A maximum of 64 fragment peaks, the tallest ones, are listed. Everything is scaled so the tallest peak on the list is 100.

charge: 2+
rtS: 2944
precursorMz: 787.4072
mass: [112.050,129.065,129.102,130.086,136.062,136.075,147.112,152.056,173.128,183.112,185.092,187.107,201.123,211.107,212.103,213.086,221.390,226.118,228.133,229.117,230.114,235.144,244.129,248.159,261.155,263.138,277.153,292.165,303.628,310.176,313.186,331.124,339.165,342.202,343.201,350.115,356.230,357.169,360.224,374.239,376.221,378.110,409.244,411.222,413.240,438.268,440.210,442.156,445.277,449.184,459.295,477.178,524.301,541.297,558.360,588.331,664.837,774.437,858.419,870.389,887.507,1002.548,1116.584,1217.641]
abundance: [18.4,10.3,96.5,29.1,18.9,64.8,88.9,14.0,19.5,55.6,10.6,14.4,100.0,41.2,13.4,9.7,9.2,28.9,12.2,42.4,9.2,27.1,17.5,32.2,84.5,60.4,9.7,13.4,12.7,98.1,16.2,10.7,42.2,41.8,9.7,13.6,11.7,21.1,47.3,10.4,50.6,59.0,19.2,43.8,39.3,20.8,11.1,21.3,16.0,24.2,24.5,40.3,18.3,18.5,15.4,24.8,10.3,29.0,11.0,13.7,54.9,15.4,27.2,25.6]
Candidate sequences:
  EVQTNDLK(cm)EVVNK, fair
Observed mass: 1572.800 Da
Fragment assignments:
129.102	y1-H2O
130.086	y1-NH3
147.112	y1
201.123	a2
211.107	b2-H2O
229.117	b2
244.129	y2-NH3
261.155	y2
313.186	int(VVN)
331.124	int(TND)
339.165	b3-H2O
343.201	y3-NH3
360.224	y3
440.210	b4-H2O
459.295	y4
588.331	y5
664.837	y11-NH3++
774.437	y6
887.507	y7
1002.548	y8
1116.584	y9
1217.641	y10

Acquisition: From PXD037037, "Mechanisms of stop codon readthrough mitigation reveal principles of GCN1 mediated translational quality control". The study covers Caenorhabditis elegans and Homo sapiens. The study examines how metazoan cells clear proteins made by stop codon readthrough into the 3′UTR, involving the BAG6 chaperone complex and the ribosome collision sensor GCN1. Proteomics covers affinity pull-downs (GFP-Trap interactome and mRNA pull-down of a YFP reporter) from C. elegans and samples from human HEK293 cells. The protease used was trypsin. The mass spectrometer used was Q Exactive HF, with HCD as the fragmentation method.